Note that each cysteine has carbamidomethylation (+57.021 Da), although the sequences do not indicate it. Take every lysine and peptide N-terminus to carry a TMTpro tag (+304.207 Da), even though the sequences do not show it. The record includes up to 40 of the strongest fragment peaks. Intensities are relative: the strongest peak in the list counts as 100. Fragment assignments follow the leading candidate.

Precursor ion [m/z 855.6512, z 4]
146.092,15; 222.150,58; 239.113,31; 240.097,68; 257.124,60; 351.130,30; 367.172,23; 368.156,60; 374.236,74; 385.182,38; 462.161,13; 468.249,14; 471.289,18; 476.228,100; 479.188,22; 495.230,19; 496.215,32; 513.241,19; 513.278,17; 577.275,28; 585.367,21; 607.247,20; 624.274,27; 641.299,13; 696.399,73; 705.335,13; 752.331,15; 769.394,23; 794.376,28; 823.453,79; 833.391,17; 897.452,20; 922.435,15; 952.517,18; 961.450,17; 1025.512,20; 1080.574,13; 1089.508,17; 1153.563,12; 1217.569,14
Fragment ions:
int(QQQ)	385.182
b2-H3PO4	471.289
y4	476.228
int(QQQQ)	513.241
y5-CH4SO	513.278
y5	577.275
b4-H3PO4	696.399
y6	705.335
y7-CH4SO	769.394
b4	794.376
y7	833.391
y8-CH4SO	897.452
b5	922.435
b6-H3PO4	952.517
y8	961.450
y9-CH4SO	1025.512
b7-H3PO4	1080.574
y9	1089.508
y10-CH4SO	1153.563
y10	1217.569
Best hit: S[+79.9663]PPQQQQQQQQQQQQQQQQQTPGM[+15.9949]R
Estimated confidence: moderate, 75%
Also possible: S[+79.9663]PPQQQQQQQQQQQQQQQQQTP[+15.9949]GMR - very low, 25%
The site of the modification is ambiguous.
Source protein: Rho GTPase-activating protein 17 (Arhgap17, Q3UIA2)
Protein positions: 671-695
Species: Mus musculus

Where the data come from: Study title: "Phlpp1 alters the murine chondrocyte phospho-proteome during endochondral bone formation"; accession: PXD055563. Biological source: Mus musculus. The sample: material: chondrocytes; extract: phosphopeptide enriched (Fe-NTA); fraction: 05. Peptides were produced with trypsin as the protease. Mass spectrometer: Orbitrap Fusion Lumos.